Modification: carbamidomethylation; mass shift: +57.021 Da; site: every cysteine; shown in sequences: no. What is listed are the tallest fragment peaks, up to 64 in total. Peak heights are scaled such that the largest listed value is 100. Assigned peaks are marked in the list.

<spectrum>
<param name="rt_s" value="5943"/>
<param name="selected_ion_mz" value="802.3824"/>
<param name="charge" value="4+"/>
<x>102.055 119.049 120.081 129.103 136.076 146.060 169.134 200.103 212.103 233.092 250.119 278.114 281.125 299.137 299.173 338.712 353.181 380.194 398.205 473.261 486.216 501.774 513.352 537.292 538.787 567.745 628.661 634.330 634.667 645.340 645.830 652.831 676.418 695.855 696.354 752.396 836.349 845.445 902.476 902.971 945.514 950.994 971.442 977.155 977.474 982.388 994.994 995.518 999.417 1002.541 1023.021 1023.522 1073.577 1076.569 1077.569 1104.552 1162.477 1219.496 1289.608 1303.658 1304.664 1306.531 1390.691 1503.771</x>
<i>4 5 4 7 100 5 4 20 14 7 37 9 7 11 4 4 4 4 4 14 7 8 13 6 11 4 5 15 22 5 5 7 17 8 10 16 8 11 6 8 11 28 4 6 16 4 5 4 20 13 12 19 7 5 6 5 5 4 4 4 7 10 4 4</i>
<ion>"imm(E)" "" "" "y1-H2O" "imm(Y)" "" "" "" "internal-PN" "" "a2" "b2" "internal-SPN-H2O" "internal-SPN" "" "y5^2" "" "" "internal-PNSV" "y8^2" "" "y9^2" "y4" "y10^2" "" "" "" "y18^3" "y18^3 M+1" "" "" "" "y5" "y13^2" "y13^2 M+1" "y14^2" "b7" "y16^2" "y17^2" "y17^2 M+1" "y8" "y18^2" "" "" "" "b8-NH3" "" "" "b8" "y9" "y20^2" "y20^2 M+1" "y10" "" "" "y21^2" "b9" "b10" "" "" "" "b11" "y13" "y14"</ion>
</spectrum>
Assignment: NYGERDTYYGSPNSVLTSEAGPGDYPIRK
How sure: confident, 99%
Mods: none
Theoretical neutral mass: 3205.4952 Da
Precursor error: +1.6 ppm
Matched intensity: 76%
Precursor neutral mass: 3205.500 Da

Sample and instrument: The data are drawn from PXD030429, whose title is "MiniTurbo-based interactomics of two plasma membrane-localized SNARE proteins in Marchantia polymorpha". The sample was obtained from Marchantia polymorpha. The digestion used trypsin. Peptides were fragmented with HCD and the spectra were recorded on Q Exactive.